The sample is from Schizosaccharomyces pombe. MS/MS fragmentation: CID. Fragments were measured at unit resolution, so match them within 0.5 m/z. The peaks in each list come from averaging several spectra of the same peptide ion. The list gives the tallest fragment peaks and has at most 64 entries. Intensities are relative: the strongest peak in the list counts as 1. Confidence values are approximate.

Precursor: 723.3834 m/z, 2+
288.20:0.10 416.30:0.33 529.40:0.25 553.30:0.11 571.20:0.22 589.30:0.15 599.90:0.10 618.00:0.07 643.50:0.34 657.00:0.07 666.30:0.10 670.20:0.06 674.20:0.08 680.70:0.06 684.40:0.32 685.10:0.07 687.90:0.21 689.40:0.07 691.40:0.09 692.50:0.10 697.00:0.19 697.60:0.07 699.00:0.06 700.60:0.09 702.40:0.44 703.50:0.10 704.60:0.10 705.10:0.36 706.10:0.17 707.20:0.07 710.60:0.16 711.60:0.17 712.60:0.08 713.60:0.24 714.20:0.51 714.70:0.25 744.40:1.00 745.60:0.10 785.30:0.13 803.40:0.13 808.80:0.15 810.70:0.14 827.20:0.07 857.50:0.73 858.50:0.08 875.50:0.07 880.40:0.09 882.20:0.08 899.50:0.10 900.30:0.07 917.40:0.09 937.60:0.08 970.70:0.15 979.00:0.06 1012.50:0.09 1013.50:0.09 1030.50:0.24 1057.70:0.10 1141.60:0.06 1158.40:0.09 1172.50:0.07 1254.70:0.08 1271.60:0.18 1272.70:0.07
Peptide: DGTDSLITNIQIR (confidence 0.99)
Mods: none
Calculated mass: 1444.7522 Da
Bonds covered: 9 of 12
From protein: Uncharacterized protein C16H5.12c (SPBC16H5.12c, O42947)
Protein positions: 613-625
Taxon: Schizosaccharomyces pombe
Explained peaks: 288.20 -> y2 | 416.30 -> y3 | 529.40 -> y4 | 571.20 -> b6-H2O | 589.30 -> b6 | 643.50 -> y5 | 657.00 -> y12-H2O^2 | 684.40 -> b7-H2O | 702.40 -> b7 | 703.50 -> b7 M+1 | 714.20 -> p-H2O^2 | 744.40 -> y6 | 745.60 -> y6 M+1 | 803.40 -> b8 | 857.50 -> y7 | 858.50 -> y7 M+1 | 899.50 -> b9-H2O | 917.40 -> b9 | 970.70 -> y8 | 1012.50 -> b10-H2O | 1030.50 -> b10 | 1057.70 -> y9 | 1141.60 -> b11-NH3 | 1254.70 -> b12-NH3 | 1271.60 -> b12 | 1272.70 -> b12 M+1